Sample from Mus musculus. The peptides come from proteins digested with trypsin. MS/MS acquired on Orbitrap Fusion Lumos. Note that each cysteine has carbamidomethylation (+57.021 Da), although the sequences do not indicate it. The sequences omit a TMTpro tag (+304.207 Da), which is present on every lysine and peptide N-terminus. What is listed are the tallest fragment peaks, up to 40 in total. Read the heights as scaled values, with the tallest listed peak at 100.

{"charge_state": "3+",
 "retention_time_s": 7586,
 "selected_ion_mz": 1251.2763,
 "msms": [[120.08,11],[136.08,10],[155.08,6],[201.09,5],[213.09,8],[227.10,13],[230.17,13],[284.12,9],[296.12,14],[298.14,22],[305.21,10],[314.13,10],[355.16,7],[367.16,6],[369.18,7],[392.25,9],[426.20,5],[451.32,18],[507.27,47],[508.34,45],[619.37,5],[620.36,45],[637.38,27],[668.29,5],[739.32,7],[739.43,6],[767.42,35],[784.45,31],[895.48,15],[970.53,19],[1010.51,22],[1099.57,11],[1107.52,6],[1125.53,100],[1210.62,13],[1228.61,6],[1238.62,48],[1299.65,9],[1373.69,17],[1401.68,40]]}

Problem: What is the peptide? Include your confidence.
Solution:
  SDLFQDDLYPDTAGPEAALEAEEWFEGK, very high

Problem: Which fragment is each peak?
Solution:
F immonium	120.08
Y immonium	136.08
internal-GP	155.08
internal-EA	201.09
internal-PD	213.09
internal-PE	227.10
internal-GPE	284.12
internal-PDT-H2O	296.12
internal-PEA	298.14
cleaved tag	305.21
internal-PDT	314.13
internal-AGPE	355.16
internal-PEAA	369.18
b1	392.25
y1	451.32
b2	507.27
y2	508.34
y3-H2O	619.37
b3	620.36
y3	637.38
a4	739.43
b4	767.42
y4	784.45
b5	895.48
y5	970.53
b6	1010.51
y6	1099.57
b7-H2O	1107.52
b7	1125.53
a8	1210.62
y7	1228.61
b8	1238.62
y8	1299.65
a9	1373.69
b9	1401.68

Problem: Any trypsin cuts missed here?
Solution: It has none.

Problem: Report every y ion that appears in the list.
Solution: y1, y2, y3, y4, y5, y6, y7 and y8.

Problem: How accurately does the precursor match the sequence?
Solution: A theoretical m/z of 1251.2764 puts the error at -0.1 ppm.